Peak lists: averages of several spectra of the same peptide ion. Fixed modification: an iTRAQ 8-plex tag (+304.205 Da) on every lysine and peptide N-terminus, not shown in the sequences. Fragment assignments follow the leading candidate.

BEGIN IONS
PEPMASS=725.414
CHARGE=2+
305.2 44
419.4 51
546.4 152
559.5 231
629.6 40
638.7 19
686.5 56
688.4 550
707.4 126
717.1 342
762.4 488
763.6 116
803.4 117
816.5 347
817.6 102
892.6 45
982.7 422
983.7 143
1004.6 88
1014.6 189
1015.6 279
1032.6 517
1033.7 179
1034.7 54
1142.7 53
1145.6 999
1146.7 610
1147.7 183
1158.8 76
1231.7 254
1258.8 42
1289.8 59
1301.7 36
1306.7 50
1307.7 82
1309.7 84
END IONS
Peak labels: b(2) = 546.4 | y(5) = 559.5 | b(3)-18 = 629.6 | y(6) = 688.4 | b(4) = 762.4 | y(7) = 803.4 | b(6) = 1004.6 | y(9)-18 = 1014.6 | y(9)-17 = 1015.6 | y(9) = 1032.6 | y(9) M+1 = 1033.7 | b(8)-18 = 1158.8 | b(9)-17 = 1258.8
Best hit: LQTDELATVR - 99%
Mods: only the fixed ones
Molecular formula: C55[13C]7H108N17[15N]O21
Explained intensity: 41%
Cleavages seen: 6 of 9
From protein: Protease Do-like 1, chloroplastic (DEGP1, O22609)
Order not shown by the fragments: A7-R10

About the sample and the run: Organism of origin: Arabidopsis thaliana. Fragmentation was done with CID. MS2 resolution: low (0.5 m/z tolerance).